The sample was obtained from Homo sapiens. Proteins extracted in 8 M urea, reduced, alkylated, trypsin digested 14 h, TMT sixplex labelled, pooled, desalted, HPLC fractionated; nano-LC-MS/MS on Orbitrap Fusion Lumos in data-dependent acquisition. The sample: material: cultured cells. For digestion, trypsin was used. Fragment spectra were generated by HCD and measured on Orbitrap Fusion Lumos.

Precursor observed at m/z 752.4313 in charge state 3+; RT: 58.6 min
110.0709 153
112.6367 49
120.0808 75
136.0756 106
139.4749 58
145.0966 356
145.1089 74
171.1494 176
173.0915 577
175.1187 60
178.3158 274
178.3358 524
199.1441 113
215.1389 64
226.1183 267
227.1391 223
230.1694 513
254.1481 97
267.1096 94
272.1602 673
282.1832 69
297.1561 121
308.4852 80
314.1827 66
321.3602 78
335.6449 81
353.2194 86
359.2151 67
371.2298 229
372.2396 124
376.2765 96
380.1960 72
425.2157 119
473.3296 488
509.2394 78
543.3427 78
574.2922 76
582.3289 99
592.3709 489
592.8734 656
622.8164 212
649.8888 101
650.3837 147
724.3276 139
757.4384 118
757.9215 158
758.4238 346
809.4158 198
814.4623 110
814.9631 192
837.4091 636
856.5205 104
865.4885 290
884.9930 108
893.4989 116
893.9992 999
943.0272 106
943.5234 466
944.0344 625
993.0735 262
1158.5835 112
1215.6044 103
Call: TAVVVGTITDDVRVQEVPK(tmt) - 0.99
Modified residues: a TMT 6/10/11-plex tag on K19; Chemical formula: C96[13C]4H172N25[15N]O32; Monoisotopic mass: 2254.2736 Da; Precursor error: -0.7 ppm; Share of listed intensity explained: 38%; Organism: Homo sapiens; Measured neutral mass: 2254.272 Da
Ion assignments:
y1 376.2765
y2 473.3296
y8^2+ 592.3709
y9^2+ 649.8888
y11^2+ 757.9215
y12^2+ 814.4623
y14^2+ 893.4989
y15^2+ 943.0272
b2 173.0915
b3 272.1602
b4 371.2298
y14-NH3^2+ 884.9930
b3-H2O 254.1481
b4-H2O 353.2194
a2 145.0966
intact tag 230.1694
y8^2+ 13C 592.8734
y12^2+ 13C 814.9631